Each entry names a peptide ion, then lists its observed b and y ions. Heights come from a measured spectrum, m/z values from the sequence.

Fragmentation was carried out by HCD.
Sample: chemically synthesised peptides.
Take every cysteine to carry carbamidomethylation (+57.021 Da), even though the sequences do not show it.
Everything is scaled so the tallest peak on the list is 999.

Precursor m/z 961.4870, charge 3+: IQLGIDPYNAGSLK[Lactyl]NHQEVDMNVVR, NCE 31
[
(175.119, 110) = y1
(242.150, 748) = b2
(274.187, 17) = y2
(355.234, 103) = b3
(373.256, 18) = y3
(412.255, 119) = b4
(487.299, 29) = y4
(525.340, 21) = b5
(545.271, 9) = y9^2+
(613.801, 40) = y10^2+
(618.339, 129) = y5
(640.366, 7) = b6
(733.366, 85) = y6
(770.880, 44) = y12^2+
(827.422, 44) = y13^2+
(832.435, 9) = y7
(870.939, 31) = y14^2+
(899.449, 77) = y15^2+
(934.968, 117) = y16^2+
(961.477, 999) = y8
(961.492, 999) = b17^2+
(991.989, 139) = y17^2+
(1014.525, 2) = b9
(1073.521, 27) = y18^2+
(1085.563, 16) = b10
(1089.536, 68) = y9
(1122.047, 522) = y19^2+
(1133.061, 8) = b20^2+
(1179.561, 188) = y20^2+
(1226.595, 42) = y10
(1236.103, 25) = y21^2+
(1264.614, 111) = y22^2+
(1321.156, 67) = y23^2+
(1340.638, 56) = y11
(1342.700, 2) = b13
(1354.671, 4) = b24^2+
(1653.838, 23) = y13
(1656.859, 3) = b15
(1797.891, 6) = y15
(1868.928, 4) = y16
]

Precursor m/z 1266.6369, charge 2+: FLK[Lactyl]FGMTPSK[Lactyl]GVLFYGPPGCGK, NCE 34
[
(147.113, 54) = y1
(204.134, 26) = y2
(261.160, 125) = b2
(421.186, 70) = y4
(461.276, 504) = b3
(608.344, 26) = b4
(665.366, 38) = b5
(672.313, 999) = y7
(796.406, 43) = b6
(1251.619, 54) = y12
]

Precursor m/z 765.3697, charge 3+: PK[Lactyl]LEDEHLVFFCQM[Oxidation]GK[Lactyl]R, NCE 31
[
(175.119, 199) = y1
(298.176, 180) = b2
(354.179, 72) = y5^2+
(375.235, 14) = y2
(411.260, 20) = b3
(432.257, 37) = y3
(461.219, 999) = b7^2+
(507.728, 5) = y7^2+
(517.761, 585) = b8^2+
(540.303, 72) = b4
(567.295, 25) = b9^2+
(579.292, 45) = y4
(640.830, 79) = b10^2+
(655.330, 94) = b5
(707.350, 100) = y5
(755.868, 13) = y11^2+
(784.372, 208) = b6
(794.379, 649) = b12^2+
(921.431, 34) = b7
(931.926, 8) = b14^2+
(1034.515, 63) = b8
(1133.584, 5) = b9
(1161.518, 51) = y8
(1373.670, 10) = y10
]

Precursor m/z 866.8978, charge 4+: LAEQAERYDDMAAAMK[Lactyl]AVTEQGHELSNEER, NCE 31
[
(175.119, 999) = y1
(185.128, 227) = b2
(217.106, 26) = y3^2+
(304.162, 46) = y2
(314.171, 290) = b3
(433.204, 11) = y3
(442.230, 219) = b4
(481.241, 24) = b8^2+
(538.754, 17) = b9^2+
(547.247, 40) = y4
(596.267, 164) = b10^2+
(599.776, 32) = y10^2+
(600.290, 30) = y15^3+
(634.279, 108) = y5
(661.788, 36) = b11^2+
(664.297, 63) = y11^2+
(697.306, 86) = b12^2+
(713.335, 8) = b19^3+
(714.821, 176) = y12^2+
(732.825, 29) = b13^2+
(747.363, 53) = y6
(764.355, 233) = y13^2+
(768.343, 16) = b14^2+
(798.410, 24) = b7
(799.874, 295) = y14^2+
(876.406, 131) = y7
(899.932, 204) = y15^2+
(944.437, 9) = b25^3+
(961.474, 9) = b8
(1000.971, 61) = y17^2+
(1013.465, 80) = y8
(1036.489, 51) = y18^2+
(1051.140, 21) = y27^3+
(1054.477, 4) = b28^3+
(1070.486, 65) = y9
(1072.008, 64) = y19^2+
(1076.501, 19) = b9
(1097.491, 7) = b29^3+
(1137.528, 27) = y20^2+
(1191.528, 133) = b10
(1198.545, 81) = y10
(1322.568, 23) = b11
(1327.587, 30) = y11
(1393.605, 18) = b12
(1428.635, 52) = y12
(1527.703, 9) = y13
(1535.679, 9) = b14
]